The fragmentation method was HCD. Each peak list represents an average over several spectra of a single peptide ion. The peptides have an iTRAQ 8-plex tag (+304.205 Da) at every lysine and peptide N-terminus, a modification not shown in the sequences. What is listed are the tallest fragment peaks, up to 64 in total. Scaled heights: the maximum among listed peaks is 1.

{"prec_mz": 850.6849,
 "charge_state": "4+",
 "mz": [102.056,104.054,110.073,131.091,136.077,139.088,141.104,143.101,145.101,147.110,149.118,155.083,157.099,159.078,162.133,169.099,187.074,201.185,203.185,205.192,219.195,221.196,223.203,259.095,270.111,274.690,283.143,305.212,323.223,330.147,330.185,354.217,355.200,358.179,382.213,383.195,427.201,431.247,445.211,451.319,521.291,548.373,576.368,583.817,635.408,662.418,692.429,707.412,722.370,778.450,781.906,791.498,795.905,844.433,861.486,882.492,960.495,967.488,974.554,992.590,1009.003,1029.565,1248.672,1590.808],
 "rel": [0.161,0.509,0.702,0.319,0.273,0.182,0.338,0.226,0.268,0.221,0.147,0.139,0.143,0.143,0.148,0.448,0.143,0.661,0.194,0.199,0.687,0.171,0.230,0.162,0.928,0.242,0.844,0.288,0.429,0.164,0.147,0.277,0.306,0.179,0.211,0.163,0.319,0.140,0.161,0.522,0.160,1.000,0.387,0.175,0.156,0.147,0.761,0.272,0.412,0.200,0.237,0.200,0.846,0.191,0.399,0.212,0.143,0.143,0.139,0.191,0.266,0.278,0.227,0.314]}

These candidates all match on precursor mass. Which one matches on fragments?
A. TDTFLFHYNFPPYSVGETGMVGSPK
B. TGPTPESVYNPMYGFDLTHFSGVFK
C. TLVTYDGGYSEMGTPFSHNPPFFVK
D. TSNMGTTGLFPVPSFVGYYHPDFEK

A - TDTFLFHYNFPPYSVGETGMVGSPK. How many b and y ions does each candidate match? 15 for A, 1 for B, 3 for C and 1 for D.

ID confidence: firm, 99%
Ion assignments: 548.373 y(2), 795.905 b(10)++, 692.429 y(4), 110.073 imm(H), 451.319 y(1), 104.054 imm(M), 722.370 b(9)++, 1590.808 b(10), 305.212 cleaved tag, 1029.565 b(6), 136.077 imm(Y), 1009.003 b(14)-H2O++, 274.690 y(2)++, 1248.672 y(10)-H2O, 882.492 b(5), 791.498 y(5), 844.433 b(11)++, 358.179 internal PPY, 583.817 b(7)++, 102.056 imm(E), 445.211 internal PPYS, 521.291 b(2), 635.408 y(3), 960.495 y(23)+++